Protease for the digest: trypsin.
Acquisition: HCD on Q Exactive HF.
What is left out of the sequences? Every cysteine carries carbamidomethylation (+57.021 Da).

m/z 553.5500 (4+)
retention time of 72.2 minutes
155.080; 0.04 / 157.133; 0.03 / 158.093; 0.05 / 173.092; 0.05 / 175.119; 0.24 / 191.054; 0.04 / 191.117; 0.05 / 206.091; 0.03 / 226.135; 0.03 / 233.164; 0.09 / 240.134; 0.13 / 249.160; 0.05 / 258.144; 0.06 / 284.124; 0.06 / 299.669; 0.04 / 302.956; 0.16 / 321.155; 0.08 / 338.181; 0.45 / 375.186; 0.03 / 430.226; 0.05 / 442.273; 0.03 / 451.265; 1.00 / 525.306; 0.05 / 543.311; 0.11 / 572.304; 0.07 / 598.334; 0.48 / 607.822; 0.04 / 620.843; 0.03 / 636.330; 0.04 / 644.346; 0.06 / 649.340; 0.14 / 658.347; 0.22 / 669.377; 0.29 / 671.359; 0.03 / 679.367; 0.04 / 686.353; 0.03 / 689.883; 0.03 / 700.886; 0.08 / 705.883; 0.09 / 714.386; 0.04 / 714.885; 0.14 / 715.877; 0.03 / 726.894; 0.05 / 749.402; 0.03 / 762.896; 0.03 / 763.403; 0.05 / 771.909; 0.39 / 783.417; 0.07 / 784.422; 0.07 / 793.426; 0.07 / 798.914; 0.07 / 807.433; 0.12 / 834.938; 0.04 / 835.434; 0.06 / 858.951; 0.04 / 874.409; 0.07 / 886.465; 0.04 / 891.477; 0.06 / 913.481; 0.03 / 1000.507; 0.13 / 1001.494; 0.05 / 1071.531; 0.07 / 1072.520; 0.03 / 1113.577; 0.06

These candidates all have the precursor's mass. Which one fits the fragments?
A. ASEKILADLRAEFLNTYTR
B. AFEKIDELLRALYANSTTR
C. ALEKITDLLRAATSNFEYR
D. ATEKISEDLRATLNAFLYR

D
Count the b and y ions that match: 1 for A, 2 for B, 3 for C and 21 for D.

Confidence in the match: confident
Ions assigned:
y3: 451.265
y4: 598.334
y2: 338.181
b14^2: 771.909
y5: 669.377
y1: 175.119
b12^2: 658.347
b12-H2O^2: 649.340
b13^2: 714.885
internal EK-H2O: 240.134
b15^2: 807.433
b5: 543.311
b13-H2O^2: 705.883
y2-NH3: 321.155
b8: 874.409
b15-NH3^2: 798.914
b10^2: 572.304
y6: 783.417
y14^2 M+1: 835.434
y15^2: 891.477
b3-H2O: 284.124
internal EK: 258.144
b14-NH3^2: 763.403
b2: 173.092
b5-H2O: 525.306
y1-NH3: 158.093
y12^2: 726.894
b4: 430.226
b11^2: 607.822
y4^2: 299.669
b2-H2O: 155.080
y14^2: 834.938
y3^2: 226.135
b14-H2O^2: 762.896
internal LRAT: 442.273